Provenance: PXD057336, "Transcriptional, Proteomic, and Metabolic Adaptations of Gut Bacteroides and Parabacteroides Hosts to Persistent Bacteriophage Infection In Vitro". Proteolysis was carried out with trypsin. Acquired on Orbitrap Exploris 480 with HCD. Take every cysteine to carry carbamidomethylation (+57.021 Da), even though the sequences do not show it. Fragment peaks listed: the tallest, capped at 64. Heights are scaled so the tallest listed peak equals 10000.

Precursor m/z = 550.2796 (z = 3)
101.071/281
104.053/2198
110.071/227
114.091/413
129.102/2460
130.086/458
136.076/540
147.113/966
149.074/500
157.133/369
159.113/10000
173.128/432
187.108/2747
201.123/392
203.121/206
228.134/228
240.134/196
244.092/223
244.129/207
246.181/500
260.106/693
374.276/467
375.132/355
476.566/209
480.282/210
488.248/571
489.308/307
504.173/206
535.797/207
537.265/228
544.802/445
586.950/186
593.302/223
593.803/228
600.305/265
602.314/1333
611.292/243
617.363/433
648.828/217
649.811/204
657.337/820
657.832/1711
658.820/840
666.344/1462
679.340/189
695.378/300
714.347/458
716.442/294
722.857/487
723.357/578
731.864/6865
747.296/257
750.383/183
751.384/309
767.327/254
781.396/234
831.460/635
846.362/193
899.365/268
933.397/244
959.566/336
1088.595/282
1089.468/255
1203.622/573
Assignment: SVMQDEKDVQDKVK
ID confidence: 0.99
Precursor mass error: +1.9 ppm
Matched intensity: 81%
Order not fixed by the main ion series: none
Annotation:
101.071  Q immonium
104.053  M immonium
129.102  y1-H2O
130.086  y1-NH3
147.113  y1
159.113  a2
187.108  b2
228.134  VQ internal
244.092  QD internal
244.129  KD internal
246.181  y2
260.106  MQ internal
374.276  y3
375.132  MQD internal
480.282  y8(2+)
488.248  y12(3+)
489.308  y4
504.173  MQDE internal
535.797  y9-H2O(2+)
544.802  y9(2+)
593.803  y10-NH3(2+)
602.314  y10(2+)
617.363  y5
657.337  y11-H2O(2+)
657.832  y11-NH3(2+)
666.344  y11(2+)
722.857  y12-H2O(2+)
723.357  y12-NH3(2+)
731.864  y12(2+)
781.396  y13(2+)
831.460  y7
933.397  b8
1088.595  y9
1203.622  y10